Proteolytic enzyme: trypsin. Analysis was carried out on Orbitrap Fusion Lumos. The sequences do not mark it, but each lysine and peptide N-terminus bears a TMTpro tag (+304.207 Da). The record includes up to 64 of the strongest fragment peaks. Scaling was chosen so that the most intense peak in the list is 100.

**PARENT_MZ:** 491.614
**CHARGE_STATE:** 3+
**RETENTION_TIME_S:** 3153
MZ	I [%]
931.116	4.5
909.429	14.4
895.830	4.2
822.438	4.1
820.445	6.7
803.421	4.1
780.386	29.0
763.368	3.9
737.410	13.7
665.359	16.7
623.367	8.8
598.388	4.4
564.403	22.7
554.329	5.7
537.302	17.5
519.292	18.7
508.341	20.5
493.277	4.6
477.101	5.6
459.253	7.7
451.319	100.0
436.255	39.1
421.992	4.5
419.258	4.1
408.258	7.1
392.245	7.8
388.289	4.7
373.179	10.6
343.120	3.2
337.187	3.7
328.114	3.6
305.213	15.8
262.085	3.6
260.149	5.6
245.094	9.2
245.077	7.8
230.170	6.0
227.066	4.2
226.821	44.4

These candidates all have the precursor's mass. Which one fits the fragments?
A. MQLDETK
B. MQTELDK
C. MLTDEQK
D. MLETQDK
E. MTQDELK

Answer E: MTQDELK. The number of matched b and y ions is 3 for A, 4 for B, 3 for C, 3 for D and 8 for E.

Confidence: confident, 99%
Fragment assignments: 227.066 internal DE-H2O | 245.077 internal DE | 305.213 whole tag | 408.258 a1 | 436.255 b1 | 451.319 y1 | 519.292 y6++ | 537.302 b2 | 564.403 y2 | 665.359 b3 | 780.386 b4 | 909.429 b5